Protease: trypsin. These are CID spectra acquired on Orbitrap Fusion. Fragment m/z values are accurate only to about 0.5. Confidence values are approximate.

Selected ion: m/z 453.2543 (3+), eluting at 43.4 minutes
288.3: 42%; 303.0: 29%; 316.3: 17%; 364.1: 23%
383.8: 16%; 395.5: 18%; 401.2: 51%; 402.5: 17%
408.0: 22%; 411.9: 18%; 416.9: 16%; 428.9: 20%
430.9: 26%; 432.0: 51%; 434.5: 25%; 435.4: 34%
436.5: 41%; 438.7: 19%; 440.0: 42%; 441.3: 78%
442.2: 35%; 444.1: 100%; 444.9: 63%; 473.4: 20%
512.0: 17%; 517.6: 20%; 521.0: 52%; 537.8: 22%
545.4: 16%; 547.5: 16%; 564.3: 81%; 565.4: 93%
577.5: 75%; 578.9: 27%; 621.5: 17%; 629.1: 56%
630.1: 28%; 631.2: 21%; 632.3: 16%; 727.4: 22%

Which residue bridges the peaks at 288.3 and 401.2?
Here the gap is 112.9, a match for leucine or isoleucine (L/I) with its residue mass of 113.1.

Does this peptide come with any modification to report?
Yes. Modification(s): oxidation on M2.

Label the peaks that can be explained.
  288.3 y2
  401.2 y3
  564.3 y4
  727.4 y5
  364.1 y5^2
  521.0 y8^2
  577.5 y9^2
  434.5 y10^3
  432.0 b4
  316.3 b6^2

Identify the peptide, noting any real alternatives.
GM[Oxidation]INKAYYLLR
Confidence: 0.99
Could also be: -

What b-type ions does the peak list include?
b4 and b6.